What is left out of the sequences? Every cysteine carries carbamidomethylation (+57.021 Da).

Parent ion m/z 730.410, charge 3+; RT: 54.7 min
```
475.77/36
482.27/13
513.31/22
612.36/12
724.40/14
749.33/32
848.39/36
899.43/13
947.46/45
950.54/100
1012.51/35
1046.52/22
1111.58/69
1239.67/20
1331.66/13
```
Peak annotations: 482.27: y4; 950.54: y9; 475.77: y9^2; 899.43: b8; 1012.51: b9; 1111.58: b10; 1239.67: b11; 724.40: precursor-H2O^3
Leading candidate: DDVERGQVLVKPGSVKPHTK, probability 90%
Molecular formula: C95H161N29O30 | Theoretical neutral mass: 2188.1964 Da | Neutral mass: 2188.208 Da

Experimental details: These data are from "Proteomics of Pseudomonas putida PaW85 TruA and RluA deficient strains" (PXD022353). The sample is from Pseudomonas putida KT2440. Sample details: strain: PaW85 (KT2440 isogenic); material: whole cells; genotype: truA deletion; medium: M9 glucose + casamino acids; time: mid-log phase. Proteins were proteolysed with trypsin. Instrument | LTQ Orbitrap XL.